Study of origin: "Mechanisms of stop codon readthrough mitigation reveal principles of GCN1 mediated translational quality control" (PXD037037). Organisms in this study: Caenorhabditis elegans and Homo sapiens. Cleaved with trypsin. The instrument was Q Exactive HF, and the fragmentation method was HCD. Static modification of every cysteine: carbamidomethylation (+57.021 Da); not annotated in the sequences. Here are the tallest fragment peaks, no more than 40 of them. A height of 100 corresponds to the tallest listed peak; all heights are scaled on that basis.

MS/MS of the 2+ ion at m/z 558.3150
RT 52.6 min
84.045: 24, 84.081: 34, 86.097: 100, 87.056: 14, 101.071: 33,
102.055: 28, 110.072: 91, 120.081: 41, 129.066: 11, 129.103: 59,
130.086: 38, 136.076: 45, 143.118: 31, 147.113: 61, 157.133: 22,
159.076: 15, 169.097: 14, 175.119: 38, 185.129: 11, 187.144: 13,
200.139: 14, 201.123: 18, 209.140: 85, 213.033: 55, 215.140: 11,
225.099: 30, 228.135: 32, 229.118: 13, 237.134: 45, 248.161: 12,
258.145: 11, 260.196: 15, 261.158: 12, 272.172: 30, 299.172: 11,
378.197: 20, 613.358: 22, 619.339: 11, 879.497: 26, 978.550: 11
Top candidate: HVFILQSGSK (0.99)
Modified residues: none
Chemical formula: C51H82N14O14
Calculated mass: 1114.6135 Da
Matched intensity: 57%
Bonds covered: 5 of 9
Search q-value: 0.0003
From protein: Ribose-phosphate pyrophosphokinase N-terminal domain-containing protein (CELE_W04G3.5, Q23166)
Protein's organism: Caenorhabditis elegans
Neutral mass: 1114.615 Da
Stretches of unproven order: F3-I4, L5-Q6, S7-S9
Fragment assignments: 147.113 is y1 | 378.197 is y4 | 619.339 is y6 | 879.497 is y8 | 978.550 is y9 | 237.134 is b2 | 129.103 is y1-18 | 130.086 is y1-17 | 209.140 is a2 | 261.158 is internal-FI | 84.045 is immonium Q-17 | 84.081 is immonium K-17 | 86.097 is immonium L/I | 101.071 is immonium Q | 110.072 is immonium H | 120.081 is immonium F